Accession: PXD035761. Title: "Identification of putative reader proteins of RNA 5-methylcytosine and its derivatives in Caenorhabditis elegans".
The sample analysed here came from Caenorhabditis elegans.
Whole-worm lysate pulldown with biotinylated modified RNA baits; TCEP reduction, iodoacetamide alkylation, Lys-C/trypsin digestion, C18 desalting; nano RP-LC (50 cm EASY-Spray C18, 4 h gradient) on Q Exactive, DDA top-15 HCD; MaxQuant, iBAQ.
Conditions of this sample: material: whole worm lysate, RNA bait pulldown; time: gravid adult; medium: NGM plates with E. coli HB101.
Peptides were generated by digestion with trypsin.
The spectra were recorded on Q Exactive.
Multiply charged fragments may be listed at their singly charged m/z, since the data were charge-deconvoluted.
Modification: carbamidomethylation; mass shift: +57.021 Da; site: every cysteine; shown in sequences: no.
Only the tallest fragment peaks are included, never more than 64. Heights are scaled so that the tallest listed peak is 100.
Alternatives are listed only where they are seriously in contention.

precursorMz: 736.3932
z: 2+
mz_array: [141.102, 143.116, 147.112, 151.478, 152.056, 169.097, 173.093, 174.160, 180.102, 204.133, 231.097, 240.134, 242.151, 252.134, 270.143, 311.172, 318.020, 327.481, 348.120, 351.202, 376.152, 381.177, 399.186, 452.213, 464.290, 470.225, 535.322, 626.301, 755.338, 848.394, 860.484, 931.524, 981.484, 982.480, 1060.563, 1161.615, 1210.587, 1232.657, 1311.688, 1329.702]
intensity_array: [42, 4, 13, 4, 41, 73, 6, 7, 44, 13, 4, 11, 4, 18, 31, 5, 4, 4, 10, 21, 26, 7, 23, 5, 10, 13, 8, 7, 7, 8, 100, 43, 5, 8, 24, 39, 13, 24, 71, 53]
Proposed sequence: AAPATEAPEVALFGK (0.99)
Elemental formula: C67H106N16O21
Error: +0.0 ppm
Share of listed intensity explained: 75%
Measured neutral mass: 1470.772 Da
Order not shown by the fragments: P8-V10
Fragment annotation: y8 860.48, int(AP) 169.10, y13-H2O 1311.69, y13 1329.70, y9 931.52, int(AP-CO) 141.10, y11 1161.62, int(PAT) 270.14, y10 1060.56, y12 1232.66, int(PATE) 399.19, y3 351.20, int(PAT-H2O) 252.13, int(PATEA) 470.23, y1 147.11, y2 204.13, b3 240.13, y4 464.29, y5 535.32, int(AT) 173.09, b4 311.17, int(TE) 231.10